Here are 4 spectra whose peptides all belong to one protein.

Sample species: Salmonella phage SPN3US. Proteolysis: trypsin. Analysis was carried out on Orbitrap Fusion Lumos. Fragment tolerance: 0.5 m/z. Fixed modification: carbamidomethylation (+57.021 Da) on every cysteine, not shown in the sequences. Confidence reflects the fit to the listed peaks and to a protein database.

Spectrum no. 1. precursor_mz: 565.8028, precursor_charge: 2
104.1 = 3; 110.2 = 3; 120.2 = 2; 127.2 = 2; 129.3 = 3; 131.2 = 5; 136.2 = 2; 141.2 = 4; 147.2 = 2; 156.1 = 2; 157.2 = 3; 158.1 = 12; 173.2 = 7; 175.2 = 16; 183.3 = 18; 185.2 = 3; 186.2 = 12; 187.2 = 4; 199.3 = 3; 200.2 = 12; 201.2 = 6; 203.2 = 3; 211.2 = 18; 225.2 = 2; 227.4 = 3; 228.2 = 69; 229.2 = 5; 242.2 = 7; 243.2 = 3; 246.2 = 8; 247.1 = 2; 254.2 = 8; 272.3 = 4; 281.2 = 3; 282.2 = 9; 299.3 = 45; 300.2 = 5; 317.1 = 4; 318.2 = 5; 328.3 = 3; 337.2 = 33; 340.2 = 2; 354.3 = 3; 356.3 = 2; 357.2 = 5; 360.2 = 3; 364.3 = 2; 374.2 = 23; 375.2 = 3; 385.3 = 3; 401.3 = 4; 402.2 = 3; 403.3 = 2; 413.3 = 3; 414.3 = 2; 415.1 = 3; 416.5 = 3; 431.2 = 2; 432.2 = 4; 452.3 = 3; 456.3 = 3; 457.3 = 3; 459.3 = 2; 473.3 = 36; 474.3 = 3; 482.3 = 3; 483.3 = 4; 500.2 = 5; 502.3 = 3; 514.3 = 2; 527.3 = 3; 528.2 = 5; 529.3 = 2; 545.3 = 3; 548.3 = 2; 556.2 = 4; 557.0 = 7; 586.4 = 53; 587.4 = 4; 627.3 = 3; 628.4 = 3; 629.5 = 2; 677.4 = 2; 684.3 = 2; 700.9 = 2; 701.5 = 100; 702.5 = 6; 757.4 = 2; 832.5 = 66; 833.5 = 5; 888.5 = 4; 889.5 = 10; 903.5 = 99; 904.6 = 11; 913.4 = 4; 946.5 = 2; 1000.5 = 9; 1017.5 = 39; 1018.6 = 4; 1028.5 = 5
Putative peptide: INAMDLVQAR
Reliability: firm, 99%
Fragment ions:
175.2,y1
246.2,y2
374.2,y3
473.3,y4
586.4,y5
701.5,y6
832.5,y7
903.5,y8
1017.5,y9
228.2,b2
299.3,b3
545.3,b5
757.4,b7
157.2,y1-H2O
158.1,y1-NH3
356.3,y3-H2O
357.2,y3-NH3
456.3,y4-NH3
1000.5,y9-NH3
211.2,b2-NH3
281.2,b3-H2O
282.2,b3-NH3
413.3,b4-NH3
527.3,b5-H2O
528.2,b5-NH3
200.2,a2
104.1,imm. M
375.2,y3 M+1
474.3,y4 M+1
529.3,b5-NH3 M+1
587.4,y5 M+1
702.5,y6 M+1
833.5,y7 M+1
904.6,y8 M+1
1018.6,y9 M+1

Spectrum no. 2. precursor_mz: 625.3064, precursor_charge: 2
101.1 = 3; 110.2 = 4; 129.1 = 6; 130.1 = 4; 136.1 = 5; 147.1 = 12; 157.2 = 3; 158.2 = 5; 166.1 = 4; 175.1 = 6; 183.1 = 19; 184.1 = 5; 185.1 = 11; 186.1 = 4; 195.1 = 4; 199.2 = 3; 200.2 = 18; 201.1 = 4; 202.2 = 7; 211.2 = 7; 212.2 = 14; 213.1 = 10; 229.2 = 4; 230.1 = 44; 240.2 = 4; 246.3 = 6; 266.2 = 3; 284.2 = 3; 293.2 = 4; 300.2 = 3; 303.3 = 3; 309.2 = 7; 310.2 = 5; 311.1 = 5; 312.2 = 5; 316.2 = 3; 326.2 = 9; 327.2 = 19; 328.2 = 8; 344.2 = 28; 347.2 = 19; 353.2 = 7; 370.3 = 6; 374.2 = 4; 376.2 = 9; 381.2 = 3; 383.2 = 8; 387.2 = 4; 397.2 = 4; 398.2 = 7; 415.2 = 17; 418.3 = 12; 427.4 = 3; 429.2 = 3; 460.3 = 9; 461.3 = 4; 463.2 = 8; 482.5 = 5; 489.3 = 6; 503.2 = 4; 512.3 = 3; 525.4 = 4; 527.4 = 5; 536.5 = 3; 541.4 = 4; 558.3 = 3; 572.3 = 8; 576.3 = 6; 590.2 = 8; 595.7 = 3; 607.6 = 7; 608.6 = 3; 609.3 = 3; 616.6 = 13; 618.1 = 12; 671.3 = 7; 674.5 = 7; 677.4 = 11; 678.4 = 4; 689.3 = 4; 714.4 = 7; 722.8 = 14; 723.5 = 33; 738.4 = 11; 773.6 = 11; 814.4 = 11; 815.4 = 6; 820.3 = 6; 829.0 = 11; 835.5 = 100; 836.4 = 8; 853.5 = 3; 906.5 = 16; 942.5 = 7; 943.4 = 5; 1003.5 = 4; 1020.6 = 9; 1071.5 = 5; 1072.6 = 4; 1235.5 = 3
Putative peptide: DNNAPDYITVK
Reliability: firm, 99%
Fragment ions:
147.1,y1
246.3,y2
347.2,y3
460.3,y4
312.2,y5++
738.4,y6
835.5,y7
418.3,y7++
906.5,y8
1020.6,y9
230.1,b2
344.2,b3
415.2,b4
512.3,b5
129.1,y1-H2O
229.2,y2-NH3
1003.5,y9-NH3
212.2,b2-H2O
326.2,b3-H2O
327.2,b3-NH3
397.2,b4-H2O
398.2,b4-NH3
609.3,b6-H2O
202.2,a2
316.2,a3
387.2,a4
616.6,prec-H2O++
136.1,imm. Y
836.4,y7 M+1

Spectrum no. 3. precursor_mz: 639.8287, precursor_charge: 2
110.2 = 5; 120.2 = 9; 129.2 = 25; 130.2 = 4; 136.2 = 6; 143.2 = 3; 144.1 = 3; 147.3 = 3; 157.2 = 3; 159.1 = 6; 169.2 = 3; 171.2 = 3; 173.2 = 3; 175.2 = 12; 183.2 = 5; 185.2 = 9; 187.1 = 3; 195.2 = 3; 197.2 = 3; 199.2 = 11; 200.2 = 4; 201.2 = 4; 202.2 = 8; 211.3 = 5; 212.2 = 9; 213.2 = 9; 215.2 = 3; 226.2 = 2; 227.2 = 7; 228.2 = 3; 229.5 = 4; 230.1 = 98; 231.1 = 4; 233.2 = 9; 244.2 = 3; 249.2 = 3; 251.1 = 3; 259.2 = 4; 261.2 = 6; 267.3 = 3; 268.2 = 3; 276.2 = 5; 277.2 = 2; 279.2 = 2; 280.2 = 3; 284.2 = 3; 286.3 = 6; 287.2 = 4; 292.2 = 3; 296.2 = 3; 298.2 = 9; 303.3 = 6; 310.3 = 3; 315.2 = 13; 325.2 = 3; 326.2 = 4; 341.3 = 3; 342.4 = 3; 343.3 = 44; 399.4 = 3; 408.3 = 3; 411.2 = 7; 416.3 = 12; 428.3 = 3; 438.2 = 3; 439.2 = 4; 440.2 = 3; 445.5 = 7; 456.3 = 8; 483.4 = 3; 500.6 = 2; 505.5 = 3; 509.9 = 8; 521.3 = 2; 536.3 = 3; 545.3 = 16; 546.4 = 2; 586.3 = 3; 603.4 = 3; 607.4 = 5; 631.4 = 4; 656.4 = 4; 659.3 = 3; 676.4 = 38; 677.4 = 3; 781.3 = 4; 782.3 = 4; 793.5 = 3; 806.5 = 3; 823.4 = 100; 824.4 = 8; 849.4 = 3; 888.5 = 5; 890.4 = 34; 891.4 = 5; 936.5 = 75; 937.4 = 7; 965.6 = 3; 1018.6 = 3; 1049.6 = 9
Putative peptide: DNILFMELQR
Reliability: firm, 99%
Fragment ions:
175.2,y1
303.3,y2
416.3,y3
545.3,y4
676.4,y5
823.4,y6
936.5,y7
1049.6,y8
230.1,b2
343.3,b3
456.3,b4
603.4,b5
157.2,y1-H2O
659.3,y5-NH3
212.2,b2-H2O
213.2,b2-NH3
325.2,b3-H2O
326.2,b3-NH3
438.2,b4-H2O
439.2,b4-NH3
586.3,b5-NH3
202.2,a2
315.2,a3
428.3,a4
120.2,imm. F
546.4,y4 M+1
677.4,y5 M+1
824.4,y6 M+1
937.4,y7 M+1

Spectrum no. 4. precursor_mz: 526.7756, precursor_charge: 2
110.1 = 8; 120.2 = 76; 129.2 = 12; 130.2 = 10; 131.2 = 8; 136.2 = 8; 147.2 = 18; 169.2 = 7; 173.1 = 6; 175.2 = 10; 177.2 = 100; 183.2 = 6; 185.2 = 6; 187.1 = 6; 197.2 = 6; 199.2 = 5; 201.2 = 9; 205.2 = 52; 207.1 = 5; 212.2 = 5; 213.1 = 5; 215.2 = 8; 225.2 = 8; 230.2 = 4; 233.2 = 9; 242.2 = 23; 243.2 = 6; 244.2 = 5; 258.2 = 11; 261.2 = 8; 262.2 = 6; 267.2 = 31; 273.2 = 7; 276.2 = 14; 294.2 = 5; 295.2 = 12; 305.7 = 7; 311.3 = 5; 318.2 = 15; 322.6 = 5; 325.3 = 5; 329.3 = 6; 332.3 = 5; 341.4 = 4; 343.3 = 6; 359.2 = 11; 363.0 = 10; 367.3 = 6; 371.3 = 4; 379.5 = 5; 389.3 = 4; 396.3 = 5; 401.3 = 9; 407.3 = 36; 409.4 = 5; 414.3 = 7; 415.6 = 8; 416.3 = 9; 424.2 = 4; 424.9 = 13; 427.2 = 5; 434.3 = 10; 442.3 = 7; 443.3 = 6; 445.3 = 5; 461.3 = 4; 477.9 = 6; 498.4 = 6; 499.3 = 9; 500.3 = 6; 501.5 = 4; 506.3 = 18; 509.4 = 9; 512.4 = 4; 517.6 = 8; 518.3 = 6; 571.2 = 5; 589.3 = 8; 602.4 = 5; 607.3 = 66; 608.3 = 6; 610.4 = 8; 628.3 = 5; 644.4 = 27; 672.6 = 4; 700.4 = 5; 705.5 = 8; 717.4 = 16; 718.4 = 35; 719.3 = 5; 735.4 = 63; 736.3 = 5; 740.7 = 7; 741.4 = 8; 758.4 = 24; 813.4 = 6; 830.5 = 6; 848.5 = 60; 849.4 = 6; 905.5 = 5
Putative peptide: GFLQTVMEK
Reliability: firm, 99%
Fragment ions:
147.2,y1
276.2,y2
407.3,y3
506.3,y4
607.3,y5
735.4,y6
848.5,y7
424.9,y7++
205.2,b2
318.2,b3
129.2,y1-H2O
258.2,y2-H2O
717.4,y6-H2O
718.4,y6-NH3
830.5,y7-H2O
187.1,b2-H2O
628.3,b6-H2O
177.2,a2
120.2,imm. F
608.3,y5 M+1
719.3,y6-NH3 M+1
736.3,y6 M+1
849.4,y7 M+1

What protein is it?
Uncharacterized protein (SPN3US_0030, G5DEC3).

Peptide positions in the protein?
DNNAPDYITVK (20-30), DNILFMELQR (37-46), GFLQTVMEK (198-206), INAMDLVQAR (310-319).

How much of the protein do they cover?
Coverage 7% (40/535 residues).